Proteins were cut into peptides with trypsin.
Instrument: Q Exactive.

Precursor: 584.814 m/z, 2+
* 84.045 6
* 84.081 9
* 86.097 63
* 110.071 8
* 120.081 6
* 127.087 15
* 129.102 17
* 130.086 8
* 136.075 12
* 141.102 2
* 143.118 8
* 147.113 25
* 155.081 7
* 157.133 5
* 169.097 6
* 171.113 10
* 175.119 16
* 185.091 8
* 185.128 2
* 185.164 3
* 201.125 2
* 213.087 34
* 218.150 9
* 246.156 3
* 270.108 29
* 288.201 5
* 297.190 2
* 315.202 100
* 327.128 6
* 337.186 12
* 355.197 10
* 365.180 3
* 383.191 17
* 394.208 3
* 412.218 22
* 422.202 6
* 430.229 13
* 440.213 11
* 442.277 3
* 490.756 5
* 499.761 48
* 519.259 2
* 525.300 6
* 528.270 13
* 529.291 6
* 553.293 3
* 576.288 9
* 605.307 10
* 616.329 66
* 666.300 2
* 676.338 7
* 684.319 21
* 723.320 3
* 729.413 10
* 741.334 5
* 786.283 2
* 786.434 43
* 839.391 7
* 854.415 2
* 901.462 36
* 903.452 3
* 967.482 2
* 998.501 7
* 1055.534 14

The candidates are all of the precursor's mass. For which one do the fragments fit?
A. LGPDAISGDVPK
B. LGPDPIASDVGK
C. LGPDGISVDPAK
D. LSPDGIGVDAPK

C, peptide LGPDGISVDPAK.

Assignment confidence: 0.99
Ions assigned:
y3: 315.202
y6: 616.329
imm L/I: 86.097
y10++: 499.761
y8: 786.434
y9: 901.462
int(PD): 213.087
int(GPD): 270.108
y1: 147.113
y4-H2O: 412.218
b4: 383.191
y1-H2O: 129.102
int(GP-CO): 127.087
y11: 1055.534
y4: 430.229
y11++: 528.270
b5: 440.213
y7: 729.413
a4: 355.197
b2: 171.113
imm K-NH3: 84.081
y2: 218.150
int(PD-CO): 185.091
y1-NH3: 130.086
a2: 143.118
int(GP): 155.081
a6: 525.300
int(PA): 169.097
y5: 529.291
b5-H2O: 422.202
int(GPDG): 327.128
y10-H2O++: 490.756
b4-H2O: 365.180
b6: 553.293
int(PA-CO): 141.102
y2-NH3: 201.125
y3-H2O: 297.190